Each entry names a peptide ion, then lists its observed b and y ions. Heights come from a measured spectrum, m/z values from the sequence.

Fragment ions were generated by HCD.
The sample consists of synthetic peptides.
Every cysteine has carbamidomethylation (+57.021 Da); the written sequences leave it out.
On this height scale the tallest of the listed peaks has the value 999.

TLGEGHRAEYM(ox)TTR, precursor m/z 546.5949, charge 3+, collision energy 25
215.139(120)(b2)  272.160(20)(b3)  522.251(20)(y8^2+)  590.780(20)(y9^2+)  619.291(100)(y10^2+)  683.812(50)(y11^2+)  712.323(999)(y12^2+)  768.865(40)(y13^2+)

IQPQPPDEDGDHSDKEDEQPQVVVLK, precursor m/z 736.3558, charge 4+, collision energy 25
147.113(13)(y1)  242.150(519)(b2)  260.197(13)(y2)  391.760(40)(y7^2+)  467.261(13)(b4)  641.653(27)(y17^3+)  782.513(80)(y7)  793.703(13)(y21^3+)  826.054(999)(y22^3+)  875.952(40)(y15^2+)
895.075(27)(b24^3+)  901.091(693)(y24^3+)  1190.051(13)(y21^2+)  1238.577(293)(y22^2+)

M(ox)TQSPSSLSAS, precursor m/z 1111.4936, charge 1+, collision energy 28
249.090(100)(b2)  264.119(10)(y3)  377.149(100)(b3)  377.203(10)(y4)  464.181(340)(b4)  561.234(20)(b5)  648.320(999)(y7)  735.352(280)(y8)  848.382(250)(b8)  863.411(60)(y9)
935.414(110)(b9)  1006.451(90)(b10)

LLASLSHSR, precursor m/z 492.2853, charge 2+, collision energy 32
175.119(40)(y1)  227.175(360)(b2)  262.151(40)(y2)  298.213(50)(b3)  300.167(30)(y5^2+)  343.683(100)(y6^2+)  379.201(200)(y7^2+)  385.245(20)(b4)  399.210(60)(y3)  435.743(150)(y8^2+)
486.242(230)(y4)  599.326(140)(y5)  686.358(370)(y6)  757.395(999)(y7)  870.479(100)(y8)

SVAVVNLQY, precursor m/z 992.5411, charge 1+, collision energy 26
187.108(40)(b2)  258.145(330)(b3)  310.140(300)(y2)  357.213(849)(b4)  423.224(110)(y3)  456.282(460)(b5)  537.267(230)(y4)  570.325(350)(b6)  636.335(230)(y5)  683.409(999)(b7)
735.404(70)(y6)  806.441(60)(y7)  811.467(210)(b8)

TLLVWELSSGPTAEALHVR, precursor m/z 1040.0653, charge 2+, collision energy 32
175.119(100)(y1)  215.139(589)(b2)  274.187(110)(y2)  328.223(809)(b3)  411.246(180)(y3)  427.292(190)(b4)  524.330(60)(y4)  595.367(260)(y5)  613.371(120)(b5)  724.410(170)(y6)
742.413(150)(b6)  795.447(80)(y7)  826.923(90)(y15^2+)  855.497(80)(b7)  993.548(430)(y9)  1050.569(709)(y10)  1137.601(569)(y11)  1224.633(999)(y12)  1337.717(619)(y13)  1466.760(480)(y14)
1652.839(470)(y15)  1751.907(90)(y16)

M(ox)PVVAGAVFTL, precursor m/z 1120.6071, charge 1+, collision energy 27
233.150(20)(y2)  245.095(150)(b2)  344.164(320)(b3)  380.218(50)(y3)  443.232(509)(b4)  514.269(519)(b5)  550.324(70)(y5)  571.291(220)(b6)  607.345(20)(y6)  642.328(879)(b7)
678.382(100)(y7)  741.396(999)(b8)  777.451(100)(y8)  888.465(340)(b9)  973.572(20)(y10)  989.512(160)(b10)